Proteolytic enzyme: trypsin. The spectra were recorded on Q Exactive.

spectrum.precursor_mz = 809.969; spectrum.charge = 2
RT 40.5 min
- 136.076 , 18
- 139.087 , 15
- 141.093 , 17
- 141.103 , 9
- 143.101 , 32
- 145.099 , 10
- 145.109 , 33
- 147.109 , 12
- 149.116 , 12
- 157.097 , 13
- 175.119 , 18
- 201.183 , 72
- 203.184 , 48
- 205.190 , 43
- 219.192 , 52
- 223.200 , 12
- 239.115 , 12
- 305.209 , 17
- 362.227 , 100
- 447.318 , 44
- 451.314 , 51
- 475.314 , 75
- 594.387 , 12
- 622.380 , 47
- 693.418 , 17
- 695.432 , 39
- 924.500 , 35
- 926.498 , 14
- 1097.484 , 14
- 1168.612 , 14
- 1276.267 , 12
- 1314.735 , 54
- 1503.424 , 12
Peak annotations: 305.21 intact tag, 362.23 b_1, 447.32 a_2, 451.31 y_1, 475.31 b_2, 594.39 a_3, 622.38 b_3, 693.42 b_4, 695.43 y_3, 924.50 b_7, 1168.61 b_9
Sequence: [+304.2054]-GIFASGSPFK[+304.2054] (confidence 98%)
Mods: an iTRAQ 8-plex tag on the N-terminus and an iTRAQ 8-plex tag on K10; Backbone bonds with an ion: 6 of 9; Neutral mass: 1617.923 Da; Residues the ladder does not order: S5-S7, P8-F9